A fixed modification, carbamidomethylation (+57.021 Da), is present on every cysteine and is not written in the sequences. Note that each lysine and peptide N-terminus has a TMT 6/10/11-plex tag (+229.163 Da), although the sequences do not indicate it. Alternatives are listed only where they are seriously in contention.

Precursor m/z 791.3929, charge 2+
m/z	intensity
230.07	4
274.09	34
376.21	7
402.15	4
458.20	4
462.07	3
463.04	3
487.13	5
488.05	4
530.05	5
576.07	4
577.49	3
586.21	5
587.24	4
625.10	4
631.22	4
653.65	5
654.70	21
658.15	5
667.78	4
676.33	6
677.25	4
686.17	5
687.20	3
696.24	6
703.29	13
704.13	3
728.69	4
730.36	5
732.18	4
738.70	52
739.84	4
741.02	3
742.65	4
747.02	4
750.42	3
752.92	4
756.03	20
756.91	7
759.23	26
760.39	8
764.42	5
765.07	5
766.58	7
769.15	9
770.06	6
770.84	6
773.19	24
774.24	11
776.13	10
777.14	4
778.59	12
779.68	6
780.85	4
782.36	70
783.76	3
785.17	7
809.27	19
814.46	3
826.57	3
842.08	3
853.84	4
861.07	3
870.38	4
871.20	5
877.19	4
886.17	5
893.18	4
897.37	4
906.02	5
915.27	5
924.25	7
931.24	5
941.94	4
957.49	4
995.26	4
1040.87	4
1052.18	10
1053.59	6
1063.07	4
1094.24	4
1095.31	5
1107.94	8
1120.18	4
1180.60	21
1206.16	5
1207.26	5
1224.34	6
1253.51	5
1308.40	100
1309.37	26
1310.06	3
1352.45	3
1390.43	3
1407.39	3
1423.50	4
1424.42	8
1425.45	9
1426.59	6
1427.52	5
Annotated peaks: y(3) +PAS at 274.09; y(4) +Q at 402.15; y(5) +Q at 530.05; y(6) +Q at 658.15; y(7) +D at 773.19; b(2) +MT at 462.07; b(3) +Y at 625.10; b(4) +A at 696.24; b(5) +L at 809.27; b(6) +D at 924.25; b(7) +Q at 1052.18; b(8) +Q at 1180.60; b(9) +Q at 1308.40; prec-H2O(2+) at 782.36; y(7) 13C at 774.24; b(9) 13C at 1309.37
Possible identities:
1. MTYALDQQQPAS: secure, 99%
Modified residues: only the fixed ones | Error: +0.3 ppm | Share of listed intensity explained: 40% | Bonds covered: 8 of 11 | Source protein: Glycoprotein endo-alpha-1,2-mannosidase (Manea, Q6NXH2) | Protein positions: 451-462 | Precursor neutral mass: 1580.771 Da

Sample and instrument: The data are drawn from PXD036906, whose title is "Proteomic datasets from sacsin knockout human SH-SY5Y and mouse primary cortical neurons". Taxon: Mus musculus. Digestion protease: trypsin. Fragmented by CID. Fragment masses are of low resolution, good to about 0.5 m/z.